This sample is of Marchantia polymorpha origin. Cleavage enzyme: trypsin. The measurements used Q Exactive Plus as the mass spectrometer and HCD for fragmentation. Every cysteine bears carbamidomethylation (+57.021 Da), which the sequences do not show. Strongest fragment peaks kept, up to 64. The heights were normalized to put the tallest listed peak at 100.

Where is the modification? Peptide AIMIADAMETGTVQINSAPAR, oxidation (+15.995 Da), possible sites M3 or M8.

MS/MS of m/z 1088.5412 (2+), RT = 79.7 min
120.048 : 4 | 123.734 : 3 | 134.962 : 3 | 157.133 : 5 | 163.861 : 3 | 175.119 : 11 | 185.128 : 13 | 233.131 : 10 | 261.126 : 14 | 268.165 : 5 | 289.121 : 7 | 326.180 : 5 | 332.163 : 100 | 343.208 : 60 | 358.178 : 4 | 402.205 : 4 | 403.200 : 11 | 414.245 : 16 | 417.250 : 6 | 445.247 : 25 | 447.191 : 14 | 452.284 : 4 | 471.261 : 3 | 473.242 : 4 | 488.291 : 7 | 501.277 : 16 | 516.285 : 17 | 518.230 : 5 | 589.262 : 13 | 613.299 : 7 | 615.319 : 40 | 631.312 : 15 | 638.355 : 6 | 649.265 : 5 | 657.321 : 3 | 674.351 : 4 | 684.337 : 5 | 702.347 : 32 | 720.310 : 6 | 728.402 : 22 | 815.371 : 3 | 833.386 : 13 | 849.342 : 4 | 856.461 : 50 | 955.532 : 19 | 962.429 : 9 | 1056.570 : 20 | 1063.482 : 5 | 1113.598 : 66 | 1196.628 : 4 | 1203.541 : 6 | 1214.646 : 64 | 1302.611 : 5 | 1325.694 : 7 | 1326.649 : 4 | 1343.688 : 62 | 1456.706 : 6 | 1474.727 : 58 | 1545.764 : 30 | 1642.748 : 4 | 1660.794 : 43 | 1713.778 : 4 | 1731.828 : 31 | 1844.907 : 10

Ion evidence (b3 at 332.163, y14 at 1474.727 and y16 at 1660.794) fits M3, not M8. The modification is assigned to M3: AIM[Oxidation]IADAMETGTVQINSAPAR.

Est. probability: 0.99
Annotation: 157.133 a2; 175.119 y1; 185.128 b2; 233.131 IM[Oxidation]-28 internal; 261.126 IM[Oxidation] internal; 268.165 b3-64; 326.180 y3-17; 332.163 b3; 343.208 y3; 414.245 y4; 417.250 a4; 445.247 b4; 447.191 M[Oxidation]IAD internal; 452.284 b5-64; 488.291 a5; 501.277 y5; 516.285 b5; 613.299 b6-18; 615.319 y6; 631.312 b6; 674.351 a7; 684.337 b7-18; 702.347 b7; 728.402 y7; 815.371 b8-18; 833.386 b8; 856.461 y8; 955.532 y9; 962.429 b9; 1056.570 y10; 1063.482 b10; 1113.598 y11; 1196.628 y12-18; 1203.541 b12-18; 1214.646 y12; 1302.611 b13-18; 1343.688 y13; 1456.706 y14-18; 1474.727 y14; 1545.764 y15; 1660.794 y16; 1731.828 y17; 1844.907 y18